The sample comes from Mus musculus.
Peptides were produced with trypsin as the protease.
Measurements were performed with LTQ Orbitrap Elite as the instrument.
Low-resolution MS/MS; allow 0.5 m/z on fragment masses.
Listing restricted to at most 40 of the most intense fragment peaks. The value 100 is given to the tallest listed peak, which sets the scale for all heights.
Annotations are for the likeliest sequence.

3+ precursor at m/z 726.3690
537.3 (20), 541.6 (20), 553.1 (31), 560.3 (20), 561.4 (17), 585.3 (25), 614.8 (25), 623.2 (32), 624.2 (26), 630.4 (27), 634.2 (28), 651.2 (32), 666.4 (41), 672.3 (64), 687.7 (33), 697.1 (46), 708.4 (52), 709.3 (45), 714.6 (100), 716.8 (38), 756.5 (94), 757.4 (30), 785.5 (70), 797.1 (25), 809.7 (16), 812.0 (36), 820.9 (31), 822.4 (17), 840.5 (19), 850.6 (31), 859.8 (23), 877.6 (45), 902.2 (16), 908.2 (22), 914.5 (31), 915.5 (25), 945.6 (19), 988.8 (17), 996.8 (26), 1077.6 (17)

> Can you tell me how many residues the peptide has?
It contains 19 residues.

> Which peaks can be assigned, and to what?
b(5) at 537.3 | y(5) at 585.3 | b(6) at 666.4 | y(6) at 672.3 | b(12)++ at 697.1 | y(13)++ at 756.5 | y(7) at 785.5 | b(14)++ at 797.1 | y(14)++ at 820.9 | b(8) at 850.6 | y(15)++ at 877.6 | b(16)-H2O++ at 902.2 | y(8) at 914.5 | y(16)++ at 945.6 | y(9) at 1077.6

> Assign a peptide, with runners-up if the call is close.
GTEK(+8)LEPSNK(+8)YEISIDGDR(+10) [0.99]